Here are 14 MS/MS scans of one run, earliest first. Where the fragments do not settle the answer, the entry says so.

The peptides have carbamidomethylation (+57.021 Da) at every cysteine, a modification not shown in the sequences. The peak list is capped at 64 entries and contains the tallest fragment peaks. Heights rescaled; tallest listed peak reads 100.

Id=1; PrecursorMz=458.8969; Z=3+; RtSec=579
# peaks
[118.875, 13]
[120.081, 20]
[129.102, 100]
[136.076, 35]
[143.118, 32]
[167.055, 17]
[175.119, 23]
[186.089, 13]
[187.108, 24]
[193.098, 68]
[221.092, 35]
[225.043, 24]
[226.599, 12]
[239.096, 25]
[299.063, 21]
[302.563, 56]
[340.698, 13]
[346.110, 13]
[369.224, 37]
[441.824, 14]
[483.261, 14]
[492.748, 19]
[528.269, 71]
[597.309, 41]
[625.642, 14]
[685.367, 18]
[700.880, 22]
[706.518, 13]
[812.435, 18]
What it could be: {"GYVAGDSKNNPPR": "firm"}
Annotation:
m/z 136.08: imm(Y)
m/z 175.12: y1
m/z 193.10: a2
m/z 221.09: b2
m/z 369.22: y3
m/z 483.26: y4
m/z 492.75: y9^2+
m/z 528.27: y10^2+
m/z 597.31: y5
m/z 812.44: y7

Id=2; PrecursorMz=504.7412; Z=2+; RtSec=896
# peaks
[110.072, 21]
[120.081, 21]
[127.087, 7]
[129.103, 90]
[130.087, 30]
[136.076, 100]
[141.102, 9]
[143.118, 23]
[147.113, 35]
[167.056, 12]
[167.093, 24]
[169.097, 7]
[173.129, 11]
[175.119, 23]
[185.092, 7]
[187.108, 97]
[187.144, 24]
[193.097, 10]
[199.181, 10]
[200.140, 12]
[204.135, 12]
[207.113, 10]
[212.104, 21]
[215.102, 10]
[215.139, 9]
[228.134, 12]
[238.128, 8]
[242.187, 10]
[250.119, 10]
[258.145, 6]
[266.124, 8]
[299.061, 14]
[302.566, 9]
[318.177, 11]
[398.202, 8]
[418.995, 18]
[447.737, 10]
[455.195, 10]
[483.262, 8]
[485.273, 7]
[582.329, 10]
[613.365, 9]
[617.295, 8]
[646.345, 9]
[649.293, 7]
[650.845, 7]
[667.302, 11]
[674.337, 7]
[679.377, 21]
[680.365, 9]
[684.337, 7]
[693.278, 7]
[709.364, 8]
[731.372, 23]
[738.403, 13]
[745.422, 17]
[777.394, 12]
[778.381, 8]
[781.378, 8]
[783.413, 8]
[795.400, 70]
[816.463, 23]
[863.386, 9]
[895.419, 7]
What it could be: {"GGYGNELNGK": "good"}
Annotation:
m/z 129.10: y1-H2O
m/z 130.09: y1-NH3
m/z 136.08: imm(Y)
m/z 147.11: y1
m/z 187.11: y2-NH3
m/z 204.14: y2
m/z 250.12: a3
m/z 318.18: y3
m/z 674.34: y6
m/z 731.37: y7

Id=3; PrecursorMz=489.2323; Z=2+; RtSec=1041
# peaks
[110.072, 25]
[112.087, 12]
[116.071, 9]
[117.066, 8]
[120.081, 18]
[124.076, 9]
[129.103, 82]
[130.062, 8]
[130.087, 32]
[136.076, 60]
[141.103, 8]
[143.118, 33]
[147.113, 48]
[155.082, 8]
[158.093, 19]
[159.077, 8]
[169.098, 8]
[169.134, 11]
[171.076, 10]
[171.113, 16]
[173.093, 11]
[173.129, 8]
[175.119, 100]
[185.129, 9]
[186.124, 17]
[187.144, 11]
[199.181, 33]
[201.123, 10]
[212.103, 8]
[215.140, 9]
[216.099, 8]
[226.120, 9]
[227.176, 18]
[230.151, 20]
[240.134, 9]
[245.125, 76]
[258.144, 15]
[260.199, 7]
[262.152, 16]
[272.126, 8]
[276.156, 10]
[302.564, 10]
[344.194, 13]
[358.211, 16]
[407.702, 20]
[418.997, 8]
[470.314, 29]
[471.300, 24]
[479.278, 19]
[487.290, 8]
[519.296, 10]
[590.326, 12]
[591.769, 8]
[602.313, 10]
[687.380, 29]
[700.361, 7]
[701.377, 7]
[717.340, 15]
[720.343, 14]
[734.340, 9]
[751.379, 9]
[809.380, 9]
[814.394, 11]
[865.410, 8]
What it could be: {"YPDDAPTAK": "good"}
Annotation:
m/z 129.10: y1-H2O
m/z 130.09: y1-NH3
m/z 136.08: imm(Y)
m/z 147.11: y1
m/z 201.12: y2-NH3
m/z 407.70: y8^2+
m/z 487.29: y5
m/z 602.31: y6
m/z 717.34: y7
m/z 814.39: y8

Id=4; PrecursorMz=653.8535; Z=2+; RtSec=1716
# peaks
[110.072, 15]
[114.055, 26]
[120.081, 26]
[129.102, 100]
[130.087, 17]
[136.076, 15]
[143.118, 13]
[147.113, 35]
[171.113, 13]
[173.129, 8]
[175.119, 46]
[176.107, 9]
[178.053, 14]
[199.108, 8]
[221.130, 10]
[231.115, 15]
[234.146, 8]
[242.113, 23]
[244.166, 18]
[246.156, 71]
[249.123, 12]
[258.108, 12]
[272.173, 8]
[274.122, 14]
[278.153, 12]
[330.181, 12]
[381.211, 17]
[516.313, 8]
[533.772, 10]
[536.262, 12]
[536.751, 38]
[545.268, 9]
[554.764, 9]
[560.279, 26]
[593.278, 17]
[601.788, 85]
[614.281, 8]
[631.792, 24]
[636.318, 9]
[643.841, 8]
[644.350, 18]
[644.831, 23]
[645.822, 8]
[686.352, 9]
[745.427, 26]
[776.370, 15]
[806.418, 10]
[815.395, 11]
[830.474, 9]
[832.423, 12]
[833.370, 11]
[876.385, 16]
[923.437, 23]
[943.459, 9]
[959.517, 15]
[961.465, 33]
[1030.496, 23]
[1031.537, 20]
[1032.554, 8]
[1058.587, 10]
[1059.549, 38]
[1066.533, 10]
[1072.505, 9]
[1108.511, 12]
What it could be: {"FTVENTVSGKPK": "good"}
Annotation:
m/z 120.08: imm(F)
m/z 129.10: y1-H2O
m/z 130.09: y1-NH3
m/z 147.11: y1
m/z 221.13: a2
m/z 231.12: b2-H2O
m/z 244.17: y2
m/z 249.12: b2
m/z 330.18: b3-H2O
m/z 516.31: y5
m/z 830.47: y8
m/z 959.52: y9
m/z 1058.59: y10

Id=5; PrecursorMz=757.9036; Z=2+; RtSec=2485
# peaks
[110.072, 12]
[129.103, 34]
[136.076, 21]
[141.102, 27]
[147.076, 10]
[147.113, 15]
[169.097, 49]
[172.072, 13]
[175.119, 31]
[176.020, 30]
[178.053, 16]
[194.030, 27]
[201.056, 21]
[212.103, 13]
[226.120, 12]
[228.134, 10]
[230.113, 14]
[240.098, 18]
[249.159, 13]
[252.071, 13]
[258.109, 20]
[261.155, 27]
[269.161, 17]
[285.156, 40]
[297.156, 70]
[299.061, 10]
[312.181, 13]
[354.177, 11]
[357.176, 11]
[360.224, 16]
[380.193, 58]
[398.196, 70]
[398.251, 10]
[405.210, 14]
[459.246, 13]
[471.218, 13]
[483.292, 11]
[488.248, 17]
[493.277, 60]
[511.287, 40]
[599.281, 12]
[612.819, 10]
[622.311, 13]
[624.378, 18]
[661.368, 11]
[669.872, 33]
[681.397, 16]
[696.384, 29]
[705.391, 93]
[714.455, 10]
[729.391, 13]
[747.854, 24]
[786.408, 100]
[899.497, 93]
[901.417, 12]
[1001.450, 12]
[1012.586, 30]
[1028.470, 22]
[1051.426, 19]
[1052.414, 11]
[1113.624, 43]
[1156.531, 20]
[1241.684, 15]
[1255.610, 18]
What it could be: unidentified

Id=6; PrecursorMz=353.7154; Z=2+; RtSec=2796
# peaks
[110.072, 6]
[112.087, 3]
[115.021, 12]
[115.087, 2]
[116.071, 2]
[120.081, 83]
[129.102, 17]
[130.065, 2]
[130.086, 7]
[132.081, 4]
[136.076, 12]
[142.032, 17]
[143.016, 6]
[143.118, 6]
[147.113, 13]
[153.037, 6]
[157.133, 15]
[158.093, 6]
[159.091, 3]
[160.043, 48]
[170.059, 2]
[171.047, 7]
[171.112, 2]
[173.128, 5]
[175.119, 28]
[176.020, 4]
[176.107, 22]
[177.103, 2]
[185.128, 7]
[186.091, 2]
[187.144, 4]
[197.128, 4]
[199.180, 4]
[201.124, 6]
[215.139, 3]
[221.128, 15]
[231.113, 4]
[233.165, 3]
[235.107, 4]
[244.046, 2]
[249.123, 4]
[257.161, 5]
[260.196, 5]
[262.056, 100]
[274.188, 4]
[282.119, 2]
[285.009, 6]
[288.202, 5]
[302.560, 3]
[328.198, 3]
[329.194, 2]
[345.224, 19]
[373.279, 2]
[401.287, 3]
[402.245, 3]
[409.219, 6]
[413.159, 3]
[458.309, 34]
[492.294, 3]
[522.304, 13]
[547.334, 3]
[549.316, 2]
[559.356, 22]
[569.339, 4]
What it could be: unassigned

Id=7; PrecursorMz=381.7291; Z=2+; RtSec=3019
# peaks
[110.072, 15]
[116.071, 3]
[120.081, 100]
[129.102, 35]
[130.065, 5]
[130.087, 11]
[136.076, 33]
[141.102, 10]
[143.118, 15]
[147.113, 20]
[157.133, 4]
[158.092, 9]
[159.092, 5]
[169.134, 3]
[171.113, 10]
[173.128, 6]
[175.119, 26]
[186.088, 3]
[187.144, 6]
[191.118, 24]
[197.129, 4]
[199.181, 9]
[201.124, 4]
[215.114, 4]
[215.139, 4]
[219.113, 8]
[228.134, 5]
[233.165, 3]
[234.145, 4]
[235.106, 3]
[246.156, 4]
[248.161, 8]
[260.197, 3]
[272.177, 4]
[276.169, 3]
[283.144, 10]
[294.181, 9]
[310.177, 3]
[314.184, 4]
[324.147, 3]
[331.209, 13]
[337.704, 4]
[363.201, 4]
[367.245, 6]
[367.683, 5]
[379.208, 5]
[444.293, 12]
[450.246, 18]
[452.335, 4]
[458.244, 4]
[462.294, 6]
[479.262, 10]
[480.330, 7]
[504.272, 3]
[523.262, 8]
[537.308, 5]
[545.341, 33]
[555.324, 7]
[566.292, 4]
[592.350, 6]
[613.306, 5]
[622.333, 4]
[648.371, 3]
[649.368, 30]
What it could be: {"IGLGQFK": "fair"}
Annotation:
m/z 120.08: imm(F)
m/z 129.10: y1-H2O
m/z 130.09: y1-NH3
m/z 143.12: a2
m/z 147.11: y1
m/z 171.11: b2
m/z 228.13: internal GLG
m/z 276.17: y2-H2O
m/z 294.18: y2
m/z 479.26: y4
m/z 592.35: y5
m/z 649.37: y6

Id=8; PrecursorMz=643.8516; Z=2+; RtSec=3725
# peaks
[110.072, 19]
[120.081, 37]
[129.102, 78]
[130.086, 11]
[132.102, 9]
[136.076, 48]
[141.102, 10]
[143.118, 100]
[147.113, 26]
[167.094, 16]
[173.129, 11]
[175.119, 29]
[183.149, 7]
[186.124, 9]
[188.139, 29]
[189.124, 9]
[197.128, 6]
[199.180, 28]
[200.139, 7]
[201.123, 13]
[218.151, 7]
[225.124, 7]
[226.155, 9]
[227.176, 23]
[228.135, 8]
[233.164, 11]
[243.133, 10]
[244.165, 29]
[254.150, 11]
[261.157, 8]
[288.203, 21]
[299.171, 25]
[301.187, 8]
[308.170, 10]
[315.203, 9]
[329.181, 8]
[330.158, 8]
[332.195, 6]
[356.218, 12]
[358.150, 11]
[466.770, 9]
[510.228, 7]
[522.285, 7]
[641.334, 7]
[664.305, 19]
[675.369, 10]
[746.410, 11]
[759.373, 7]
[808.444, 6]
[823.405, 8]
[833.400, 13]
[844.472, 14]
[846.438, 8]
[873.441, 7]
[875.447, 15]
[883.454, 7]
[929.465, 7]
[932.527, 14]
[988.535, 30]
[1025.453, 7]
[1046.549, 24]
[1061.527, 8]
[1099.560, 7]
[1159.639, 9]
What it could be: not identified

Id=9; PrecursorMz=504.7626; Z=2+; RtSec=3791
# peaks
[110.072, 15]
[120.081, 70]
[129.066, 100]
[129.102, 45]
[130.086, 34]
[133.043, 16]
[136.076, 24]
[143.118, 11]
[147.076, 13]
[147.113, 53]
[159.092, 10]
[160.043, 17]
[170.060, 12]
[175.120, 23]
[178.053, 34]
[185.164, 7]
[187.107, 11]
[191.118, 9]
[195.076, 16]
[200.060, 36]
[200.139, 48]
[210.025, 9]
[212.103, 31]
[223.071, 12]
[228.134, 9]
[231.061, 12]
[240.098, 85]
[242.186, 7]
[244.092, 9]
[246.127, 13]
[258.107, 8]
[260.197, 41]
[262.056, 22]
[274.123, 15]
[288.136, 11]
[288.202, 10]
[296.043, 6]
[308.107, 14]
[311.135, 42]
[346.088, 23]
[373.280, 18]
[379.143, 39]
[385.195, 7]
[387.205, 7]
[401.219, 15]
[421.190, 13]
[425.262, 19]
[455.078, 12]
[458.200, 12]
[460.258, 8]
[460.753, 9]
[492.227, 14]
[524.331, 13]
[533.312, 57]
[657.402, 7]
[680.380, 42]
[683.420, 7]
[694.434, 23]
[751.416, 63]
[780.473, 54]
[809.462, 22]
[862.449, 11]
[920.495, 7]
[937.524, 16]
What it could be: {"EQAFCILK": "firm"}
Annotation:
m/z 120.08: imm(F)
m/z 129.10: y1-H2O
m/z 130.09: y1-NH3
m/z 133.04: imm(C(cam))
m/z 147.11: y1
m/z 240.10: b2-H2O
m/z 242.19: y2-H2O
m/z 258.11: b2
m/z 260.20: y2
m/z 311.14: b3-H2O
m/z 373.28: y3
m/z 379.14: internal AFC
m/z 387.21: internal CIL
m/z 421.19: internal FCI
m/z 458.20: b4-H2O
m/z 492.23: internal AFCI
m/z 533.31: y4
m/z 680.38: y5
m/z 751.42: y6
m/z 862.45: y7-NH3

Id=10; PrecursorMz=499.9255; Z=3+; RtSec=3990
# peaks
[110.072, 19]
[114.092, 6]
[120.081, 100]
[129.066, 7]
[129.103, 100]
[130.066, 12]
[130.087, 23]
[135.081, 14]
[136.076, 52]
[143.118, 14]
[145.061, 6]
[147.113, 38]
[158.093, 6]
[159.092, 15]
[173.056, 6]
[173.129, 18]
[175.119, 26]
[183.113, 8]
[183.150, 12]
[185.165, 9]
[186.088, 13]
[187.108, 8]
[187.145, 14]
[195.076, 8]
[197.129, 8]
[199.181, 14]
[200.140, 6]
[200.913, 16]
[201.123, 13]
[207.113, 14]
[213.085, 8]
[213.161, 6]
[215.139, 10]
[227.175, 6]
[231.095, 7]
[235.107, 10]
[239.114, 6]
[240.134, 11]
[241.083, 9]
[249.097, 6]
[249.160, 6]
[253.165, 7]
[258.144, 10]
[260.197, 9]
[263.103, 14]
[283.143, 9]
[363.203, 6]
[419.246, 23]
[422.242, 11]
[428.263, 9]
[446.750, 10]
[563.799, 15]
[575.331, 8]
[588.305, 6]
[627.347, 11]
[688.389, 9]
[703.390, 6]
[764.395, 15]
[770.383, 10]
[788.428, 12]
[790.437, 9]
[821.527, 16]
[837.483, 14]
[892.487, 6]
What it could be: {"EELSFKDQVFQK": "good"}
Annotation:
m/z 120.08: imm(F)
m/z 129.10: y1-H2O
m/z 130.09: y1-NH3
m/z 147.11: y1
m/z 231.10: a2
m/z 241.08: b2-H2O
m/z 258.14: y2-NH3
m/z 363.20: internal SFK
m/z 422.24: y3
m/z 446.75: y7^2+
m/z 563.80: y9^2+
m/z 764.40: y6
m/z 892.49: y7

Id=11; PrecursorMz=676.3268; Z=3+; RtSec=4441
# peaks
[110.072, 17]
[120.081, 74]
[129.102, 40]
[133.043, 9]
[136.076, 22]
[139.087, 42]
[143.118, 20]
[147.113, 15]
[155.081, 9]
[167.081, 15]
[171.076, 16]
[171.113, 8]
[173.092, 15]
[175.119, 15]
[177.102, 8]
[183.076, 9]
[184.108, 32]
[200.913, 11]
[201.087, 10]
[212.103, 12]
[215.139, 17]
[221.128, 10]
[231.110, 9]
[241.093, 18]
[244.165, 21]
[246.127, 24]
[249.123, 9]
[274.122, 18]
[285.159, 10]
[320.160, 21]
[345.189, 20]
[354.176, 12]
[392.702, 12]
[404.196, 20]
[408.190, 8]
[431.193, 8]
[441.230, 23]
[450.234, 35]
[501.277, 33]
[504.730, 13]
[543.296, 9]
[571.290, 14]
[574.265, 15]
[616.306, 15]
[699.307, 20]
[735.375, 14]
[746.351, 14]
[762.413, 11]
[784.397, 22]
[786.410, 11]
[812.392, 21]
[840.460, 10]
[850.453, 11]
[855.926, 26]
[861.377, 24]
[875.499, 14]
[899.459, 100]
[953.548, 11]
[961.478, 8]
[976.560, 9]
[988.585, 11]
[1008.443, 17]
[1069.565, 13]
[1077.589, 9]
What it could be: none found

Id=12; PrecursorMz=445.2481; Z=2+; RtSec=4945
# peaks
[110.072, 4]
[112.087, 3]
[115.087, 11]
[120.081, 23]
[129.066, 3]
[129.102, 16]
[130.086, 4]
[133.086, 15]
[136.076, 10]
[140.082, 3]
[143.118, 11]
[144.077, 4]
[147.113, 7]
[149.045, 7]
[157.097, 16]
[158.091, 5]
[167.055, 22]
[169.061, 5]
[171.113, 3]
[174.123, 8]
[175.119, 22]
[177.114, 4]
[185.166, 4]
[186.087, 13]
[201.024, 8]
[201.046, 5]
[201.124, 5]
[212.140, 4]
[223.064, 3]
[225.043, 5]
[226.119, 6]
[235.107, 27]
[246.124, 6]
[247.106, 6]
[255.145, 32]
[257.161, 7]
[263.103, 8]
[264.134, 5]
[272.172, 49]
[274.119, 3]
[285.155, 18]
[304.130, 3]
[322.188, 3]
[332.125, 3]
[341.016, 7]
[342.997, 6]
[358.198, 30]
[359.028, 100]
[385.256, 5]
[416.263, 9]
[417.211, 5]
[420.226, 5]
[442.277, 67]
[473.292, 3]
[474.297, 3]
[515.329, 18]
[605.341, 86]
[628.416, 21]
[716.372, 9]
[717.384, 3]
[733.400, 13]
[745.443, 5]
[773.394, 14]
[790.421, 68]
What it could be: {"ISWSVAAR": "speculative", "VAFKDGPR": "speculative"}
Another sequence also explains some of the peaks.
Annotation (first sequence):
m/z 112.09: imm(R-NH3)
m/z 158.09: y1-NH3
m/z 175.12: y1
m/z 201.12: b2
m/z 416.26: y4

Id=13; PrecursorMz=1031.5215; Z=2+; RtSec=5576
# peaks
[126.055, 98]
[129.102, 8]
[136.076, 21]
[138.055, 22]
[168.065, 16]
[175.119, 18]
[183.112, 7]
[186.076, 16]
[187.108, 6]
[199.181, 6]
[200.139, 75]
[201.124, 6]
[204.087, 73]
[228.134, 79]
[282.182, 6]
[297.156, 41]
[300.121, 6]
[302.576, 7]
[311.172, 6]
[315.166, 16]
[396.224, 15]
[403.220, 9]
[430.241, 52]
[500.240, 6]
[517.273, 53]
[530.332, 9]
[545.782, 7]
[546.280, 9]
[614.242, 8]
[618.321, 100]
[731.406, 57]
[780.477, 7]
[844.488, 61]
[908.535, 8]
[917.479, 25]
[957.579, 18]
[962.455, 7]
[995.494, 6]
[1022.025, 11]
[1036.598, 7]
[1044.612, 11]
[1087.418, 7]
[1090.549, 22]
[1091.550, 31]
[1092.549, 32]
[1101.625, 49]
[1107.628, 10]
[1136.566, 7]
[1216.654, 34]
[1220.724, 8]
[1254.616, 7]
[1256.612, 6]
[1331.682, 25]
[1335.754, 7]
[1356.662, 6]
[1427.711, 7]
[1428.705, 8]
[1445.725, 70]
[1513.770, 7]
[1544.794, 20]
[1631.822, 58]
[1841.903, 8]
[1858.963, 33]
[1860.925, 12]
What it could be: unknown

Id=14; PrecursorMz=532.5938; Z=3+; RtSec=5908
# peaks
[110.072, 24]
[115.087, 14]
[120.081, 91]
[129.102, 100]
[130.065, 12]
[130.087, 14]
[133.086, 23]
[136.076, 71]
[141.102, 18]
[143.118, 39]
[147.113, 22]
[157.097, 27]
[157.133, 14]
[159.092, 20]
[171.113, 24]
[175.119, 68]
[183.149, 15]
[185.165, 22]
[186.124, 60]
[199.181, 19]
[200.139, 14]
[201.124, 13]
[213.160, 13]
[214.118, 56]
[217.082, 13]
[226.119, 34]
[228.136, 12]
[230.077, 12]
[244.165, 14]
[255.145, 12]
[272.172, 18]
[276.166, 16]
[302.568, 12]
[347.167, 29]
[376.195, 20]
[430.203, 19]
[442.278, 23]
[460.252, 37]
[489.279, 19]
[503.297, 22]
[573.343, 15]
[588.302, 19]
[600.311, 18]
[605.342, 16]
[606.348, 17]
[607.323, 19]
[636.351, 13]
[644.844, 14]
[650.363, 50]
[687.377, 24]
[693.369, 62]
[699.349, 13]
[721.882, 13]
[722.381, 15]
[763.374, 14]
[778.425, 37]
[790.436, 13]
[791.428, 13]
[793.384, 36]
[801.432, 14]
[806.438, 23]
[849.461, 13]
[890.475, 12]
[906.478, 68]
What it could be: {"DESGATSAAIGFLSNR": "good"}
Annotation:
m/z 120.08: imm(F)
m/z 175.12: y1
m/z 217.08: a2
m/z 376.20: y3
m/z 489.28: y4
m/z 636.35: y5
m/z 693.37: y6

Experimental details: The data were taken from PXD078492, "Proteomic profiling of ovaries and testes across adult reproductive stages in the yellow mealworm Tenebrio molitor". The sample comes from Tenebrio molitor. Sample details: material: ovary; time: 1 days post-eclosion. Proteolytic enzyme: trypsin. Run on Q Exactive HF, fragmented with HCD.